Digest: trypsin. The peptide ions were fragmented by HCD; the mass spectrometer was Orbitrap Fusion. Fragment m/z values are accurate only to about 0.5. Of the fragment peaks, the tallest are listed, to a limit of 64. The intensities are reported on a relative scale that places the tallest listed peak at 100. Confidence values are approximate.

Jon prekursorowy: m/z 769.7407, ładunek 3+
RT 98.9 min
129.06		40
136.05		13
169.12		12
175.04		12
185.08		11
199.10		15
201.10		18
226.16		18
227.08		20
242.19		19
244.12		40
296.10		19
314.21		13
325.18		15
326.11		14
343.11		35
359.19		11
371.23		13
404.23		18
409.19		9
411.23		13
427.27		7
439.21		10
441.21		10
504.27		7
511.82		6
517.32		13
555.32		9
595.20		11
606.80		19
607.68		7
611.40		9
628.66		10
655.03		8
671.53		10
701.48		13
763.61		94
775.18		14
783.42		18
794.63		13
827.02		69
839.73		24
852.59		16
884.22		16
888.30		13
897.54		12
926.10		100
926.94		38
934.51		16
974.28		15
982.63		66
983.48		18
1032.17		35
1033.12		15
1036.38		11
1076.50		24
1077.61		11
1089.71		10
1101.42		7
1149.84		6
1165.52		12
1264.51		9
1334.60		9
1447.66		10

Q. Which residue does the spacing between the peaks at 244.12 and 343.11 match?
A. The difference is 98.99, which corresponds to valine (V), residue mass 99.07.

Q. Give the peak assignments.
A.
y3 +KEK 404.23
y4 +I 517.32
y6 +AI 701.48
y16^2 926.10
y17^2 +L 982.63
y18^2 +V 1032.17
b2 +QD 244.12
b3 +V 343.11
b8 888.30
b15^2 839.73
y1-H2O 129.06
y8-H2O 897.54
b2-H2O 226.16
b2-NH3 227.08
b3-H2O 325.18
b4-NH3 or y11-H2O^3 439.21
prec-H2O^3 763.61

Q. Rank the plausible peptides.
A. QDVLGDLM(+15.99)SRNFVDAIIKEK
Chance of being right: 99%
Not ruled out: none close